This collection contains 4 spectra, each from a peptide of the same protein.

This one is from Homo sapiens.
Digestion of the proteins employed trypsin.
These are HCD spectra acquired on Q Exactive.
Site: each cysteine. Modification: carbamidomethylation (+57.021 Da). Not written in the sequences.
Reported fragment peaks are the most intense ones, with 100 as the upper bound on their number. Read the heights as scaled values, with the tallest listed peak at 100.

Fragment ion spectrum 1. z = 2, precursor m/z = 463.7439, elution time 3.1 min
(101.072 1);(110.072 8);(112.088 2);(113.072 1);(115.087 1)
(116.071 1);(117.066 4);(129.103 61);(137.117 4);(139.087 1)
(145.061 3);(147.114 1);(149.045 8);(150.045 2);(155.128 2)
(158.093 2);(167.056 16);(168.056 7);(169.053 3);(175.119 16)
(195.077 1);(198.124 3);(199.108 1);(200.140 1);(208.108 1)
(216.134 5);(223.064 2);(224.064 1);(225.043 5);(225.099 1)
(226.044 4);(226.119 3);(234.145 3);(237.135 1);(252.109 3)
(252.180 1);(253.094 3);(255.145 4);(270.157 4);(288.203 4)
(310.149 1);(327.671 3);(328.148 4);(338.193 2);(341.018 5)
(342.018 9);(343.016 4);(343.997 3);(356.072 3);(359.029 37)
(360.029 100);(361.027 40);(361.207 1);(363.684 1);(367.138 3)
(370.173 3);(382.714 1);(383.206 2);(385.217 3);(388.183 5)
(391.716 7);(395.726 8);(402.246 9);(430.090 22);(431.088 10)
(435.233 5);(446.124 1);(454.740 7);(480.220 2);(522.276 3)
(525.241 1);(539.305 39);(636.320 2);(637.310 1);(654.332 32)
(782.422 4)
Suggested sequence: GSKDHNIR - 0.99
Fragment assignments:
110.072 → Imm-H
112.088 → Imm-R-NH3
117.066 → a2
145.061 → b2
158.093 → y1-NH3
175.119 → y1
255.145 → b3-H2O
270.157 → y4 2+
288.203 → y2
327.671 → y5 2+
367.138 → DHN internal
370.173 → b4-H2O
382.714 → y6-H2O 2+
383.206 → y6-NH3 2+
385.217 → y3-NH3
388.183 → b4
391.716 → y6 2+
402.246 → y3
435.233 → y7 2+
454.740 → precursor-H2O 2+
480.220 → DHNI internal
522.276 → y4-NH3
525.241 → b5
539.305 → y4
636.320 → y5-H2O
637.310 → y5-NH3
654.332 → y5
782.422 → y6

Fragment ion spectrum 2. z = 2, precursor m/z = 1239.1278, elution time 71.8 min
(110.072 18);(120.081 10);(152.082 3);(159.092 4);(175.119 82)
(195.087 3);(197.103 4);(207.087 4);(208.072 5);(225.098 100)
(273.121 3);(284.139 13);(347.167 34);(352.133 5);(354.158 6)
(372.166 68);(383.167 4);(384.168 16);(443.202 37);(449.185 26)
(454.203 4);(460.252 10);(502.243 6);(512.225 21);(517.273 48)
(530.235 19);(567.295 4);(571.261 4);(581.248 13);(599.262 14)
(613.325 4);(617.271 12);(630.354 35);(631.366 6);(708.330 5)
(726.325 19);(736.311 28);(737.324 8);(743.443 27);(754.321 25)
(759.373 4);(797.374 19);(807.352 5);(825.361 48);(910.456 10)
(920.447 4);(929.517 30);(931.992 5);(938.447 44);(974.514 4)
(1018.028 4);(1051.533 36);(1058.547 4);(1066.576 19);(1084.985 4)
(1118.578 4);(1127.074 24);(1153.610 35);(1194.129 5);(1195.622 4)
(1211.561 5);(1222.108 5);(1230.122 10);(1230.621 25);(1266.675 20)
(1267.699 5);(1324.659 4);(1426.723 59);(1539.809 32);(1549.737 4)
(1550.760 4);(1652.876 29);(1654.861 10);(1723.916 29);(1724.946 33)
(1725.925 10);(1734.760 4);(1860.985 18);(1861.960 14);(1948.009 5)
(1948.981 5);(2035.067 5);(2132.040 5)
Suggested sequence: SHFASSHALICISHWILGIGDR - 0.99
Fragment assignments:
110.072 → Imm-H
120.081 → Imm-F
159.092 → Imm-W
175.119 → y1
197.103 → a2
207.087 → b2-H2O
225.098 → b2
273.121 → y2-NH3
347.167 → y3
354.158 → b3-H2O
372.166 → b3
383.167 → ASSH internal
443.202 → b4
460.252 → y4
502.243 → a5
512.225 → b5-H2O
517.273 → y5
530.235 → b5
599.262 → b6-H2O
613.325 → y6-NH3
617.271 → b6
630.354 → y6
736.311 → b7-H2O
743.443 → y7
754.321 → b7
807.352 → b8-H2O
825.361 → b8
910.456 → a9
929.517 → y8
938.447 → b9
974.514 → y17 2+
1018.028 → y18 2+
1051.533 → b10
1066.576 → y9
1118.578 → y20-NH3 2+
1127.074 → y20 2+
1153.610 → y10
1195.622 → y21 2+
1211.561 → b11
1230.122 → precursor-H2O 2+
1230.621 → precursor-NH3 2+
1426.723 → y12
1539.809 → y13
1652.876 → y14
1723.916 → y15
1860.985 → y16
1948.009 → y17
2035.067 → y18

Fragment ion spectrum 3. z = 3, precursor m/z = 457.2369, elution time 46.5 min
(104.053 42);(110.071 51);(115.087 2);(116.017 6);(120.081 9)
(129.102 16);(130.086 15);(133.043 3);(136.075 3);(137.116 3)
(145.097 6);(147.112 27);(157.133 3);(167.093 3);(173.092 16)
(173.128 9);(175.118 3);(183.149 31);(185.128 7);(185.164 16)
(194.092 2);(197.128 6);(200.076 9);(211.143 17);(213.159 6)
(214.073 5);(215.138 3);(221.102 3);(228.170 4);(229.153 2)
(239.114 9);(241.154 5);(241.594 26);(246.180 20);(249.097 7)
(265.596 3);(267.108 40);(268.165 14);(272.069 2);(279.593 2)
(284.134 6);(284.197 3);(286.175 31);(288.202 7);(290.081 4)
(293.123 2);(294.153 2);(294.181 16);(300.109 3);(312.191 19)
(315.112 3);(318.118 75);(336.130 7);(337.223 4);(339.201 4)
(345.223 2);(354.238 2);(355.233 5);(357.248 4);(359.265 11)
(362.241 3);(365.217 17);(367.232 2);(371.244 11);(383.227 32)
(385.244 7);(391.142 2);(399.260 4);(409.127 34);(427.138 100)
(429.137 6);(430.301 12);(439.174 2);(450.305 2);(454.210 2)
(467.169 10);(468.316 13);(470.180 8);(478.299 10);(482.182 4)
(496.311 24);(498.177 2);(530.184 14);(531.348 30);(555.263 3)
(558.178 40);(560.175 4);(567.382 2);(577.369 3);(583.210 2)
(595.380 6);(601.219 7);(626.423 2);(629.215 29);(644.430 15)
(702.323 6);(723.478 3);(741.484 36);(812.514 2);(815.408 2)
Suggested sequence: HECMAPLTALVK - 0.99
Fragment assignments:
104.053 → Imm-M
110.071 → Imm-H
129.102 → y1-H2O
130.086 → y1-NH3
133.043 → Imm-C(cam)
145.097 → TA-CO internal
147.112 → y1
157.133 → AL-CO internal
173.092 → TA internal
183.149 → PL-CO internal
185.128 → AL internal
185.164 → LV-CO internal
197.128 → LT-H2O internal
211.143 → PL internal
213.159 → LV internal
214.073 → b3 2+
215.138 → LT internal
228.170 → y2-H2O
229.153 → y2-NH3
239.114 → a2
246.180 → y2
249.097 → b2-H2O
267.108 → b2
268.165 → LTA-H2O internal
272.069 → EC-H2O internal
279.593 → b4 2+
284.197 → ALV internal
286.175 → LTA internal
290.081 → EC internal
294.181 → PLT-H2O internal
312.191 → PLT internal
315.112 → b5 2+
359.265 → y3
362.241 → y7-H2O 2+
371.244 → y7 2+
383.227 → APLT internal
385.244 → TALV internal
399.260 → LTAL internal
409.127 → b3-H2O
427.138 → b3
430.301 → y4
496.311 → PLTAL internal
530.184 → a4
531.348 → y5
558.178 → b4
595.380 → PLTALV internal
601.219 → a5
626.423 → y6-H2O
629.215 → b5
644.430 → y6
723.478 → y7-H2O
741.484 → y7
812.514 → y8

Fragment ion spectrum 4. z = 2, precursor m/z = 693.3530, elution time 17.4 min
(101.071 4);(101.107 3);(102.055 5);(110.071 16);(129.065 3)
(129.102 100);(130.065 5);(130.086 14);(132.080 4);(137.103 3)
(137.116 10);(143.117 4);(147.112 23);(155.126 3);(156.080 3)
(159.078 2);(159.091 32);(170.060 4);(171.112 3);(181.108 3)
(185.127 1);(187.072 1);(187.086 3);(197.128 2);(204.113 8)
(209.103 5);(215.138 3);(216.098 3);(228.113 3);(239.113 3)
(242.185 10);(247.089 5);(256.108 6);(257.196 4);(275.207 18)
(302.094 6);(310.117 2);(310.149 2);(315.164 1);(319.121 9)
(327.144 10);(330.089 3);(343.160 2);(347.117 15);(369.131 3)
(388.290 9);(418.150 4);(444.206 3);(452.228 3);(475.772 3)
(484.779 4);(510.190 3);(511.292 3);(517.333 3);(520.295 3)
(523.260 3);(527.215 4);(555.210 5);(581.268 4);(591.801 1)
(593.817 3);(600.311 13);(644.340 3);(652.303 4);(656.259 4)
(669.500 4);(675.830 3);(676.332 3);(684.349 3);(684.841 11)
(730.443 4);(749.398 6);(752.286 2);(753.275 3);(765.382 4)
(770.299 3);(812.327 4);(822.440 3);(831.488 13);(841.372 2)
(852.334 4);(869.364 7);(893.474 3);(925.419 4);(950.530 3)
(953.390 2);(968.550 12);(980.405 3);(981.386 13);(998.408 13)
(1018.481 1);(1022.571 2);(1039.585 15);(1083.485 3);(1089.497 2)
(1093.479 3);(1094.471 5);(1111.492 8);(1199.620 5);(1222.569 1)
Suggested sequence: WCAHTNVELKK - 0.99
Fragment assignments:
101.107 → Imm-K
102.055 → Imm-E
110.071 → Imm-H
129.102 → y1-H2O
130.086 → y1-NH3
147.112 → y1
159.091 → Imm-W
181.108 → AH-CO internal
209.103 → AH internal
216.098 → TN internal
239.113 → HT internal
242.185 → LK internal
257.196 → y2-H2O
275.207 → y2
310.149 → AHT internal
315.164 → TNV internal
319.121 → a2
343.160 → NVE internal
347.117 → b2
369.131 → CAH internal
388.290 → y3
418.150 → b3
444.206 → TNVE internal
475.772 → y8-H2O 2+
484.779 → y8 2+
511.292 → y9-H2O 2+
517.333 → y4
520.295 → y9 2+
527.215 → a4
555.210 → b4
591.801 → y10-NH3 2+
600.311 → y10 2+
656.259 → b5
684.349 → precursor-H2O 2+
684.841 → precursor-NH3 2+
730.443 → y6
752.286 → b6-H2O
753.275 → b6-NH3
770.299 → b6
831.488 → y7
841.372 → a7
852.334 → b7-NH3
869.364 → b7
950.530 → y8-H2O
968.550 → y8
980.405 → b8-H2O
981.386 → b8-NH3
998.408 → b8
1022.571 → y9-NH3
1039.585 → y9
1093.479 → b9-H2O
1094.471 → b9-NH3
1111.492 → b9
1199.620 → y10
1222.569 → b10-NH3

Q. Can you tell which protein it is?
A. DNA-dependent protein kinase catalytic subunit (PRKDC, P78527).